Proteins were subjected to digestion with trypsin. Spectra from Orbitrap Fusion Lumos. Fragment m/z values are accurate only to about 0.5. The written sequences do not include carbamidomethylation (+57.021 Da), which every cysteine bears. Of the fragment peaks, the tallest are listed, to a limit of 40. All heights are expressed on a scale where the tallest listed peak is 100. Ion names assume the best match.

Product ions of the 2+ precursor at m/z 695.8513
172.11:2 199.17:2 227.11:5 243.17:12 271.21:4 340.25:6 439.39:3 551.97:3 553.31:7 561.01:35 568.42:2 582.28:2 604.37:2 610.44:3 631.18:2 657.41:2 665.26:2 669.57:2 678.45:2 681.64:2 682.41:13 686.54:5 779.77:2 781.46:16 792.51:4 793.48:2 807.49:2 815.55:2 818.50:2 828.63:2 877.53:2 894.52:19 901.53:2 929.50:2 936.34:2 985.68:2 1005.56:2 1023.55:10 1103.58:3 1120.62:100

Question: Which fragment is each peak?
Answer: 1120.62 y(9) | 561.01 y(9)^2 | 894.52 y(7) | 781.46 y(6) | 682.41 y(5) | 243.17 a(4) | 1023.55 y(8) | 553.31 y(4) | 340.25 a(5) | 1103.58 y(9)-17 | 582.28 a(7) | 877.53 y(7)-17 | 172.11 b(3) | 1005.56 y(8)-18

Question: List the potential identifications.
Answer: GGGVPELVEYTNR
Estimated probability: 99%

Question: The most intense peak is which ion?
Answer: Peak at m/z 1120.62, assigned y(9): the last 9 residues (PELVEYTNR), charge 1+.